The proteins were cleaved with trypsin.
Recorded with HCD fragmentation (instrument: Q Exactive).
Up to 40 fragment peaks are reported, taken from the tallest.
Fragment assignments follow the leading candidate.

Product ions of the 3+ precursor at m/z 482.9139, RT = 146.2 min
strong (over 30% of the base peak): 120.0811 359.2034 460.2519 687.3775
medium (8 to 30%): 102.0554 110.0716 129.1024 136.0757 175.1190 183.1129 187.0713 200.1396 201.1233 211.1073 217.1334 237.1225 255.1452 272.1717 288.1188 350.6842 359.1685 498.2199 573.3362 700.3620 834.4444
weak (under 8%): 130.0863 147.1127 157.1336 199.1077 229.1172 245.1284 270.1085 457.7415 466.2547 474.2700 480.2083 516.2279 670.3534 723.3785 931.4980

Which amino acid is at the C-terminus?
Arginine, i.e. R.

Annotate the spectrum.
  102.06 a1
  120.08 imm. F
  175.12 y1
  187.07 int. GE
  199.11 int. TP
  201.12 a2
  211.11 b2-H2O
  217.13 int. PF-CO
  229.12 b2
  245.13 int. PF
  255.15 y2-NH3
  270.11 int. GET-H2O
  272.17 y2
  288.12 int. GET
  359.17 int. PFN
  359.20 y3
  457.74 y8-NH3(2+)
  460.25 y4
  466.25 y8(2+)
  498.22 b5-H2O
  516.23 b5
  573.34 y5
  670.35 y6-NH3
  687.38 y6
  834.44 y7
  931.50 y8

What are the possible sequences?
  EVGETPFNITSPR	almost certain

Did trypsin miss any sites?
It has none.

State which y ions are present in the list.
y1, y2, y3, y4, y5, y6, y7 and y8.

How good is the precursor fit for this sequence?
The deviation from the calculated m/z of 482.9123 is +3.3 ppm.

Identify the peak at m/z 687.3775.
m/z 687.3775 is assigned as y6, that is, the last 6 residues (NITSPR), charge 1+.